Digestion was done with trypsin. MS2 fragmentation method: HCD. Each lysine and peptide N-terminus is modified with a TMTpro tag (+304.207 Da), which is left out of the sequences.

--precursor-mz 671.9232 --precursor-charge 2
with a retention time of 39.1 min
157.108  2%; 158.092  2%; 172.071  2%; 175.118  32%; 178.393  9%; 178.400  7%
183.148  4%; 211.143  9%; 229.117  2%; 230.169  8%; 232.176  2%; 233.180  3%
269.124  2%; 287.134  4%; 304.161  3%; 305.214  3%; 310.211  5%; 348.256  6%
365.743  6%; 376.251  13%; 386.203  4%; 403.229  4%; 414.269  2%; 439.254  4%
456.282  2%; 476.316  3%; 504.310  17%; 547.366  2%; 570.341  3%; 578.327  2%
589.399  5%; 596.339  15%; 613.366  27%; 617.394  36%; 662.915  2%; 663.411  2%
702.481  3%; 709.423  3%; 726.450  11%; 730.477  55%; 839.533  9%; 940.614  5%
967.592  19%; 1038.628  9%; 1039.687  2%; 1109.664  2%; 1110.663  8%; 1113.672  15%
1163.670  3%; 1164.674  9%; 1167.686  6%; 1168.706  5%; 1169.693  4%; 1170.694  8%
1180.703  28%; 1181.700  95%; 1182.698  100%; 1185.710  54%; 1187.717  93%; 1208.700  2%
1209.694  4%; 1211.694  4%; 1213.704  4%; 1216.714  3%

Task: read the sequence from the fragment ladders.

With m/z 671.9232 and charge 2+, the precursor has a neutral mass of 1341.832 Da.

With water plus a proton (19.018) as the starting point, the y ladder from the C-terminus reads:
y1 175.118: +156.100 = R
y2 304.161: +129.043 = E
y3 403.229: +99.068 = V
y5 613.366: +210.137 = tentatively L/I + P, order unknown
y6 726.450: +113.084 = L/I
y7 839.533: +113.083 = L/I
y8 967.592: +128.059 = Q
Intact peptide (MH+) less the final y ion: 375.25 = A with the terminal +304.21

b ions, from the N-terminus, starting at a proton (1.007):
b1 376.251: +375.244 = A with the terminal +304.21
b2 504.310: +128.059 = Q
b3 617.394: +113.084 = L/I
b4 730.477: +113.083 = L/I
b6 940.614: +210.137 = tentatively L/I + P, order unknown
b7 1039.687: +99.073 = V
Gap from the last b ion to MH+ - H2O: 285.14 = tentatively E + R, or V + W, order unknown

Combined: AQLL<210.137>VER. These steps give only the mass of each gap. Read L as L or I.

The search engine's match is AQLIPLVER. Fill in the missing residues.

210.137 = PL (calculated 210.137)
Peptide mass: 1341.830 Da (calculated).

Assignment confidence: secure
Fragment assignments:
- y1, 175.118
- y2, 304.161
- y3, 403.229
- y5, 613.366
- y6, 726.450
- y7, 839.533
- y8, 967.592
- b1, 376.251
- b2, 504.310
- b3, 617.394
- b4, 730.477
- b6, 940.614
- b7, 1039.687
- y1-H2O, 157.108
- y1-NH3, 158.092
- y2-NH3, 287.134
- y3-NH3, 386.203
- y5-NH3, 596.339
- y6-NH3, 709.423
- a1, 348.256
- a2, 476.316
- a3, 589.399
- a4, 702.481
- precursor-H2O^2, 662.915
- precursor-NH3^2, 663.411
- PLV internal, 310.211
- PLVE internal, 439.254
- tag ion, 305.214